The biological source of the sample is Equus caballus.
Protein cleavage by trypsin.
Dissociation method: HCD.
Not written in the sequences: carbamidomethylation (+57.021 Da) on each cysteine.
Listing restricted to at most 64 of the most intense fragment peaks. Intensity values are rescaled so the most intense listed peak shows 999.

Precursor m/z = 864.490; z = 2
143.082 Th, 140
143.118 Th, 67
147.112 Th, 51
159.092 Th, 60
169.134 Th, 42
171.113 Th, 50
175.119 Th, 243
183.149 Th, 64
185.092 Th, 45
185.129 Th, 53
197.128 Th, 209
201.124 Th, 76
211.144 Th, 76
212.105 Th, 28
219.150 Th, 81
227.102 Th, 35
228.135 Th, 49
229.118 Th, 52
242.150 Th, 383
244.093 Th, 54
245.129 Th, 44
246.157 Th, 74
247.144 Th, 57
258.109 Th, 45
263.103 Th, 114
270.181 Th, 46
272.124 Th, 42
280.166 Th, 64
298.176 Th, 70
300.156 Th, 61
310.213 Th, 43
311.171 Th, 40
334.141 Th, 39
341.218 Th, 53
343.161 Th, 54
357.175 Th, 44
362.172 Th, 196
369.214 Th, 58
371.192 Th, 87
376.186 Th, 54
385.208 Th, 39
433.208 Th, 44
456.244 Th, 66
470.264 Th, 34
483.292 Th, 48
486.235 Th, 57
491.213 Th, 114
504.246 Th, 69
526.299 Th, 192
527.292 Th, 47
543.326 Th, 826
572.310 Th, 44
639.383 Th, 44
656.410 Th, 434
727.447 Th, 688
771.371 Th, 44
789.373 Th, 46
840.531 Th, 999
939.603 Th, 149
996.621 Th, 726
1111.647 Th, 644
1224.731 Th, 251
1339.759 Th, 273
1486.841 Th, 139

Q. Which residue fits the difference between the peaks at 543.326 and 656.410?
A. With a residue mass of 113.084, leucine or isoleucine (L/I) matches the gap of 113.084.

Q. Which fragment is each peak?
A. 175.12 [y1] | 246.16 [y2] | 543.33 [y5] | 656.41 [y6] | 727.45 [y7] | 840.53 [y8] | 939.60 [y9] | 996.62 [y10] | 1111.65 [y11] | 1224.73 [y12] | 1339.76 [y13] | 1486.84 [y14] | 143.08 [b2] | 242.15 [b3] | 504.25 [b5] | 789.37 [b8] | 526.30 [y5-NH3] | 639.38 [y6-NH3] | 486.24 [b5-H2O] | 771.37 [b8-H2O] | 143.12 [int AV-CO] | 171.11 [int AV] | 183.15 [int LP-CO] | 185.09 [int PS] | 185.13 [int LA] | 201.12 [int SI] | 211.14 [int LP] | 219.15 [int VF-CO] | 229.12 [int DL] | 247.14 [int VF] | 263.10 [int FD] | 270.18 [int GVL] | 272.12 [int DGV] | 280.17 [int LPS-H2O] | 298.18 [int LPS] | 341.22 [int GVLA] | 362.17 [int VFD] | 369.21 [int ALPS] | 376.19 [int FDL] | 385.21 [int LDGV] | 433.21 [int AVFD] | 491.21 [int FDLD]

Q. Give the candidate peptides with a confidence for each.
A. AAVFDLDGVLALPSIAR - confident

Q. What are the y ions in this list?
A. y1, y2, y5, y6, y7, y8, y9, y10, y11, y12, y13 and y14.

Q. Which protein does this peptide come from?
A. Bifunctional epoxide hydrolase 2 (EPHX2, F7C407), residues 5 to 21.